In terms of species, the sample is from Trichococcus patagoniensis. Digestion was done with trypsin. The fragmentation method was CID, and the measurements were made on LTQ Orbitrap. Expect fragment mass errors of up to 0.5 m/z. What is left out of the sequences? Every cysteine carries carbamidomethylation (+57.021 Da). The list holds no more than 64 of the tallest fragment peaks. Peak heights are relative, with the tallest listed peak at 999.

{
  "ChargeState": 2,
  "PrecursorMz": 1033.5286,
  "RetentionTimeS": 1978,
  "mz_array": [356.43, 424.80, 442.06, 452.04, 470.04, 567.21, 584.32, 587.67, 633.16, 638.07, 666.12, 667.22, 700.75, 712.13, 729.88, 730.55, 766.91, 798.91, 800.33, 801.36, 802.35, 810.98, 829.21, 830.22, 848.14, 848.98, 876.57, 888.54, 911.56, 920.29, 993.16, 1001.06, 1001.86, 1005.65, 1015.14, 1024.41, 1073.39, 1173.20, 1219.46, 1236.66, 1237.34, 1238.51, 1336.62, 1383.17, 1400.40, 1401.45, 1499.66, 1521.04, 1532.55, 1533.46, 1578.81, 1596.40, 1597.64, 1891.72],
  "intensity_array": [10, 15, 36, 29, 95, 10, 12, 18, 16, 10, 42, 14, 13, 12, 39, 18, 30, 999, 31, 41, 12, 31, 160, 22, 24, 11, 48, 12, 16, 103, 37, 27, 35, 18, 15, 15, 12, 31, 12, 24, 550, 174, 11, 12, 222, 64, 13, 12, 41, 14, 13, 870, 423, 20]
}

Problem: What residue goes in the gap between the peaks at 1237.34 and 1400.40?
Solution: The difference is 163.06, which corresponds to tyrosine (Y), residue mass 163.06.

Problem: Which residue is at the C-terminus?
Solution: Arginine, written R.

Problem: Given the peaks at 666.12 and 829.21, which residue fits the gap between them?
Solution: The interval measures 163.09 and matches tyrosine (Y), residue mass 163.06.

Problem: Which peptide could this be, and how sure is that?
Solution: ILSGVPVYPM(ox)SDM(ox)VEQLR, 99%

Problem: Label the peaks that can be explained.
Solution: a5 (442.06), b5-H2O (452.04), b5 (470.04), b7 (666.12), b7 isotope (667.22), y13++ (798.91), a8 (801.36), b8 (829.21), b8 isotope (830.22), y14++ (848.14), y15++ (876.57), y16++ (920.29), y8 (993.16), y10 (1237.34), y10 isotope (1238.51), y11 (1400.40), y11 isotope (1401.45), y13 (1596.40), b17 (1891.72)